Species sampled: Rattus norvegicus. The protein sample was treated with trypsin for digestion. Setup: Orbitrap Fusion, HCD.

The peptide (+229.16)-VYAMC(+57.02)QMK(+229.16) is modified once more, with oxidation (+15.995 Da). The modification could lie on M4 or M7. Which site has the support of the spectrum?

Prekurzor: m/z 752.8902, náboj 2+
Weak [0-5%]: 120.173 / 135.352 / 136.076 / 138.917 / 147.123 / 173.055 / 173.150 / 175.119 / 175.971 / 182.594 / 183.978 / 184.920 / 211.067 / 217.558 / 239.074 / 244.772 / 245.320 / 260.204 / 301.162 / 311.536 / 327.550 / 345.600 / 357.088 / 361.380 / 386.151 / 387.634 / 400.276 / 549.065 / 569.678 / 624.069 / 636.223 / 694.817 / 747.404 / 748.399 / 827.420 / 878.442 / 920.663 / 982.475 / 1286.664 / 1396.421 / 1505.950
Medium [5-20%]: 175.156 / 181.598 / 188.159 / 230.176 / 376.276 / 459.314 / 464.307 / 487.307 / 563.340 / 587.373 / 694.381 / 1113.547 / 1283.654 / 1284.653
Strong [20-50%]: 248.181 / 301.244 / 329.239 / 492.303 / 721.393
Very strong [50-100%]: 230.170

Placement on M7 fits b4 at 694.381 and b6 at 982.475; placement on M4 does not. Site assignment: M7 ((+229.16)-VYAMC(+57.02)QM(+15.99)K(+229.16)).

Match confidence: secure
Fragment annotation:
m/z 136.076: Y immonium
m/z 230.170: tag ion
m/z 301.244: a1
m/z 329.239: b1
m/z 376.276: y1
m/z 459.314: y2-CH4SO
m/z 464.307: a2
m/z 492.303: b2
m/z 563.340: b3
m/z 587.373: y3-CH4SO
m/z 694.381: b4
m/z 747.404: y4-CH4SO
m/z 878.442: y5-CH4SO
m/z 982.475: b6